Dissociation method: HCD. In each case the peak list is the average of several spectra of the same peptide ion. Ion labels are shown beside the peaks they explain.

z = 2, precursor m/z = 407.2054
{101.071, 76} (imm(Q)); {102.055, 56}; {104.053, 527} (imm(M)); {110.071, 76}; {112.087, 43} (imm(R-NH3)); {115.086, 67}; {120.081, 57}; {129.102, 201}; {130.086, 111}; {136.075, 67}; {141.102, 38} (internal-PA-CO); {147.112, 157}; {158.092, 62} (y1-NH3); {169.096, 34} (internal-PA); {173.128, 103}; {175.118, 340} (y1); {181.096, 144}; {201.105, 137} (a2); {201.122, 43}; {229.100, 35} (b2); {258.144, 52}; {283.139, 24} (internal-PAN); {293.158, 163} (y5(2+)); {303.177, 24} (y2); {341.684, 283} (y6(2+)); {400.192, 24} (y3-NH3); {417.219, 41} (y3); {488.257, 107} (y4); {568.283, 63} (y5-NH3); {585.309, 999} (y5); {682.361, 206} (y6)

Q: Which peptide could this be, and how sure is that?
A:
  MPPANQR | 0.99

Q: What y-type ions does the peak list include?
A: y1, y2, y3, y4, y5 and y6.

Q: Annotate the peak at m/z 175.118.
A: The signal at m/z 175.118 corresponds to y1, namely the last residue (R), charge 1+.

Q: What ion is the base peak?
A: m/z 585.309: y5, the last 5 residues (PANQR), charge 1+.